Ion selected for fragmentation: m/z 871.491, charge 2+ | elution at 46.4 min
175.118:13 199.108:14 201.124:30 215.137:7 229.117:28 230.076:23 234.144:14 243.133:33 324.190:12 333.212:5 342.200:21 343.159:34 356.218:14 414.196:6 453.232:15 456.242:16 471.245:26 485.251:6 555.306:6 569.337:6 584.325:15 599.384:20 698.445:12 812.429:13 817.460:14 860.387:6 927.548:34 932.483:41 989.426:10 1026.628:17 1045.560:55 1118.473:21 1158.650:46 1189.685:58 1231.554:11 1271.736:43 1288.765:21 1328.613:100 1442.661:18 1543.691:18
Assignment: EVLELLLDTFHVVSK (99%)
Mods: none | Calculated monoisotopic mass: 1740.9662 Da | Matched intensity: 48% | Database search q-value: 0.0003 | Measured neutral mass: 1740.967 Da | Order not shown by the fragments: E1-V2, T9-F10, H11-V12, S14-K15
Fragment assignments: a2 (201.12), int. LE-CO (215.14), b2 (229.12), y2 (234.14), int. LE (243.13), b3-H2O (324.19), y3 (333.21), b3 (342.20), int. LEL (356.22), b4-H2O (453.23), b4 (471.25), int. TFHV (485.25), y5 (569.34), b5 (584.33), y7 (817.46), y8 (932.48), y9 (1045.56), y10 (1158.65), y11 (1271.74)

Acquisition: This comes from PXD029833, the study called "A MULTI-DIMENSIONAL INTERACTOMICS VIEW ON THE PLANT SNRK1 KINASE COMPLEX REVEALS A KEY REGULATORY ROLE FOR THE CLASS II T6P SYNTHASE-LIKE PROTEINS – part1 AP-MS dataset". Species sampled: Arabidopsis thaliana. Digestion enzyme: trypsin.